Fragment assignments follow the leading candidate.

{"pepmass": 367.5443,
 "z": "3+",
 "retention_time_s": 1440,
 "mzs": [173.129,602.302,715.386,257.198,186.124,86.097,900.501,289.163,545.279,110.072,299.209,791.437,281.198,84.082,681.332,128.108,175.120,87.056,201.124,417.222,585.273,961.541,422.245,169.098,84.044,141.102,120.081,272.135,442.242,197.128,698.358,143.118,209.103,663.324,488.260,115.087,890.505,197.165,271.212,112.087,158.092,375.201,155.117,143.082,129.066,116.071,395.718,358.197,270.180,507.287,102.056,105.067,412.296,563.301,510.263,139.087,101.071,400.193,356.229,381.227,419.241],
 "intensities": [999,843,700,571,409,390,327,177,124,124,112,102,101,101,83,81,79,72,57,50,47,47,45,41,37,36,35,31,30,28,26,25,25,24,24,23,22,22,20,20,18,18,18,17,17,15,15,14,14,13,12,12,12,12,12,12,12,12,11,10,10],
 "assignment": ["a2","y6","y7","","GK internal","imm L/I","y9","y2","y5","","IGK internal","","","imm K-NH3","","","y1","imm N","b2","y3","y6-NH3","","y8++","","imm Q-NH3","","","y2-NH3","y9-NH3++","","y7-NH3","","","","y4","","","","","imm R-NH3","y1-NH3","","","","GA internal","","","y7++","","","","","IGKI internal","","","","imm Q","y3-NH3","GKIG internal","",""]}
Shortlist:
* SIGKIGGAQNR - 99%
Mass error: +1.1 ppm
Backbone bonds with an ion: 9 of 10
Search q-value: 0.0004
Source protein: Macrophage migration inhibitory factor (MIF, P14174)
Species: Homo sapiens
Precursor neutral mass: 1099.611 Da
Order not fixed by the main ion series: S1-I2

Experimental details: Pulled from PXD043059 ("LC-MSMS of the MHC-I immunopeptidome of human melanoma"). Organism: Homo sapiens. Recorded for this sample: extract: MHC class I immunoprecipitated peptides. Data were acquired on peptides that had not been treated with a protease. Analysis was carried out on orbitrap.